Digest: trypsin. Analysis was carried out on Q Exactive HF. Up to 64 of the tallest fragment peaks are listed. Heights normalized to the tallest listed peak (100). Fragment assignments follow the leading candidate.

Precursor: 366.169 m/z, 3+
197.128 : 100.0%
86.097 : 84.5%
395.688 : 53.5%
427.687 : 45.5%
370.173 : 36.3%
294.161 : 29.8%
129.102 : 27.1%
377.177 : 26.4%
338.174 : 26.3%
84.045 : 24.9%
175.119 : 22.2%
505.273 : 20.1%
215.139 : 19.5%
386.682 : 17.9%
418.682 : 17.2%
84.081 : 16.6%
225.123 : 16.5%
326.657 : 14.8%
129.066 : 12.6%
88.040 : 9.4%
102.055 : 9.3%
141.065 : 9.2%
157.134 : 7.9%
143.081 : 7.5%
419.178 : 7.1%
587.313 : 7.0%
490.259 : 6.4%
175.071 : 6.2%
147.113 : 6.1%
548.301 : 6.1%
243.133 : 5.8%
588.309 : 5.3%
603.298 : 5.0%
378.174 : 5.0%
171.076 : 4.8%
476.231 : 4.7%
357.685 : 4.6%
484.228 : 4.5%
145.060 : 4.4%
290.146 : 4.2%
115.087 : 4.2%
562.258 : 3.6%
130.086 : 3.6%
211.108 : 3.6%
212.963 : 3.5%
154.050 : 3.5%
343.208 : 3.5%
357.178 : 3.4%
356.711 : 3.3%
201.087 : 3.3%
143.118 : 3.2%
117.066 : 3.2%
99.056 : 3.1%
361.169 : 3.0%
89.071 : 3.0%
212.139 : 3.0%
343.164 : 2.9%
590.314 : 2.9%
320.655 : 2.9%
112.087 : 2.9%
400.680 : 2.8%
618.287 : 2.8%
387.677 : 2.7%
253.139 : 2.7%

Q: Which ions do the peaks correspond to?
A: {"Imm-E-H2O": 84.05, "Imm-K-NH3": 84.08, "Imm-L/I": 86.10, "Imm-D": 88.04, "a1": 102.06, "Imm-R-NH3": 112.09, "y1": 175.12, "a2": 215.14, "b2-H2O": 225.12, "b2": 243.13, "y4²⁺": 253.14, "y2": 290.15, "y5²⁺": 326.66, "y6-CH4SO²⁺": 338.17, "y6-H2O²⁺": 361.17, "y6²⁺": 370.17, "y3": 377.18, "y7-CH4SO²⁺": 395.69, "y7-H2O²⁺": 418.68, "y7-NH3²⁺": 419.18, "y7²⁺": 427.69, "y8²⁺": 484.23, "y4": 505.27, "y5-CH4SO": 588.31}

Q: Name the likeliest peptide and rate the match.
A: ELDSM[Oxidation]KSDR (0.99)

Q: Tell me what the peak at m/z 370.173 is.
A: At m/z 370.173: y6²⁺, corresponding to the last 6 residues (SMKSDR), charge 2+.

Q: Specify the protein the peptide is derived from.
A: D-beta-hydroxybutyrate dehydrogenase, mitochondrial (BDH1, Q02337), residues 98 to 106.